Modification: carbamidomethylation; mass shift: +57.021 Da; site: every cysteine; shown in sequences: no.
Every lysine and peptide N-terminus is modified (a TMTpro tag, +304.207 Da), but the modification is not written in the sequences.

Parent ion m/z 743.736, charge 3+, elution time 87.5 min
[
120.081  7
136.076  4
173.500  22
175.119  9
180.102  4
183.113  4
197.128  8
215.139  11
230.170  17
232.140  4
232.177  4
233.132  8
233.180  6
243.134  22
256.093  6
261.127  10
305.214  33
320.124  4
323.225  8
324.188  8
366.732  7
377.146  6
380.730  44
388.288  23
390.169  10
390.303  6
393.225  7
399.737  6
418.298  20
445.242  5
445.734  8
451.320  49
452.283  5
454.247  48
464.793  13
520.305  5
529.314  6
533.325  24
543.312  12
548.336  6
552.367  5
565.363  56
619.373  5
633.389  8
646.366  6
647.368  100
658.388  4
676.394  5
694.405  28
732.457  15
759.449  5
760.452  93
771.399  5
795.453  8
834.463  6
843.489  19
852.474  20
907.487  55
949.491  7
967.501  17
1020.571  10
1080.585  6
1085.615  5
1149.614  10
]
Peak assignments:
* 451.32 = y1 +K
* 565.36 = y2 +N
* 694.41 = y3 +E
* 795.45 = y4 +T
* 852.47 = y5 +G
* 967.50 = y6 +D
* 1080.59 = y7 +L
* 418.30 = b1 +L
* 533.33 = b2 +D
* 647.37 = b3 +N
* 760.45 = b4 +L
* 907.49 = b5 +M[+15.9949]
* 1020.57 = b6 +L
* 1149.61 = b7 +E
* 548.34 = y2-NH3
* 676.39 = y3-H2O
* 834.46 = y5-H2O
* 949.49 = y6-H2O
* 843.49 = b5-CH4SO
* 1085.62 = b7-CH4SO
* 390.30 = a1
* 619.37 = a3
* 732.46 = a4
* 215.14 = internal LE-CO
* 233.13 = internal LM[+15.9949]-CO
* 243.13 = internal LE
* 261.13 = internal LM[+15.9949]
* 390.17 = internal M[+15.9949]LE
* 305.21 = whole tag
Suggested sequence: LDNLM[+15.9949]LELDGTENK (0.99)
Modified residues: oxidation on M5 | Calculated monoisotopic mass: 2228.1855 Da | Cleavages seen: 13 of 13 | Species: Rattus norvegicus | Stretches of unproven order: none

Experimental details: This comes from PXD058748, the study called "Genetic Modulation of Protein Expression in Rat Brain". This one is from Rattus norvegicus. Sample details: material: whole brain. Enzyme used for proteolysis: trypsin. Note that the data were acquired on Orbitrap Fusion with HCD fragmentation.